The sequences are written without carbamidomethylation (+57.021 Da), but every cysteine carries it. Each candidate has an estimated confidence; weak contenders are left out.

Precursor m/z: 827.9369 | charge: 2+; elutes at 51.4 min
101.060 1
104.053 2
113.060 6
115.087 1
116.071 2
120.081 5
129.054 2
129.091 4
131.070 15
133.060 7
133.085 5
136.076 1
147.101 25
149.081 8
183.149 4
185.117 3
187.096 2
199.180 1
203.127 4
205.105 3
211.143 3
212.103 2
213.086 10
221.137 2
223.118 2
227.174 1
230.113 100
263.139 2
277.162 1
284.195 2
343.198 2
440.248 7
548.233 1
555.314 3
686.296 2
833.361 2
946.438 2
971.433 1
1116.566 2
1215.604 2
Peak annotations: 133.060 y1+ +N, 230.113 y2+ +P, 343.198 y3+ +L, 440.248 y4+ +P, 227.174 b2+ +LL, 284.195 b3+ +G, 1116.566 b11+, 1215.604 b12+ +V, 212.103 y2-H2O+, 213.086 y2-NH3+, 199.180 a2+, 183.149 internal PL-CO, 211.143 internal PL, 120.081 F immonium
Top candidate: LLGIDGVDEFGVPLPN
Confidence in the match: strong, 90%
Calculated mass: 1653.8614 Da | Peptide ends: one end was not made by the enzyme

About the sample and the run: Peptides were produced with trypsin as the protease. The measurements used Q Exactive HF as the mass spectrometer and HCD for fragmentation.